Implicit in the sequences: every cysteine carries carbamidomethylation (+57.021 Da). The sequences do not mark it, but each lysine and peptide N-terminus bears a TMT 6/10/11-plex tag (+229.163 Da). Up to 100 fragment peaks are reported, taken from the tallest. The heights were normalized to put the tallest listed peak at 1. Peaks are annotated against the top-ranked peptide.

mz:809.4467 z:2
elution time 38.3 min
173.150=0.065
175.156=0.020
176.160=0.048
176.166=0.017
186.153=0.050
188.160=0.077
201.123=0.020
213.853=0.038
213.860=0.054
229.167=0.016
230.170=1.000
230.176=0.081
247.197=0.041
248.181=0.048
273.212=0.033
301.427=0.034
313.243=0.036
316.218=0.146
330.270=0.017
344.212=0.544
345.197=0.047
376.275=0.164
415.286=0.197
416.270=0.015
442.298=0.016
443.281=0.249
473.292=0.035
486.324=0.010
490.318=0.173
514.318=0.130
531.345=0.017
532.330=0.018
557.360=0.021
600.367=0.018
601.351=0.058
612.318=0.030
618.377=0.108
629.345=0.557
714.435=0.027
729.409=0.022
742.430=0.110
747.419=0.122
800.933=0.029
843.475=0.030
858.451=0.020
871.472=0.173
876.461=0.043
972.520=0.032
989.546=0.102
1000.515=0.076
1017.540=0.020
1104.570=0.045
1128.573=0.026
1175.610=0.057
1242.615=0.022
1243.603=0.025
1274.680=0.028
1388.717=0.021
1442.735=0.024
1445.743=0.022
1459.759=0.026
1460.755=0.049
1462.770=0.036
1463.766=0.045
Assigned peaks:
- 376.28: y1 +K
- 490.32: y2 +N
- 618.38: y3 +Q
- 747.42: y4 +E
- 876.46: y5 +E
- 989.55: y6 +L
- 1104.57: y7 +D
- 1175.61: y8 +A
- 1274.68: y9 +V
- 344.21: b1 +N
- 443.28: b2 +V
- 514.32: b3 +A
- 629.35: b4 +D
- 742.43: b5 +L
- 871.47: b6 +E
- 1000.52: b7 +E
- 1128.57: b8 +Q
- 1242.62: b9 +N
- 473.29: y2-NH3
- 600.37: y3-H2O
- 601.35: y3-NH3
- 729.41: y4-H2O
- 858.45: y5-H2O
- 972.52: y6-NH3
- 612.32: b4-NH3
- 316.22: a1
- 415.29: a2
- 486.32: a3
- 714.44: a5
- 843.48: a6
- 800.93: parent-NH3++
- 230.17: cleaved tag
Assignment: NVADLEEQNK - near certain, 99%
Formula: C63[13C]8H118N16[15N]2O24 | Calculated mass: 1616.8775 Da | Error: +0.8 ppm | Taxon: Mus musculus

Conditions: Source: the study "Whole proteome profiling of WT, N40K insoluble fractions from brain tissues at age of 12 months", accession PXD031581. Organism of origin: Mus musculus. Recorded for this sample: run type: fraction series; material: hippocampus; time: 12 months of age; extract: RIPA-insoluble fraction (8 M urea, 2% SDS); tmt mix: wild type and N40K transgenic; fraction: 28. The digest was prepared with trypsin. Data were collected with HCD fragmentation on Q Exactive HF.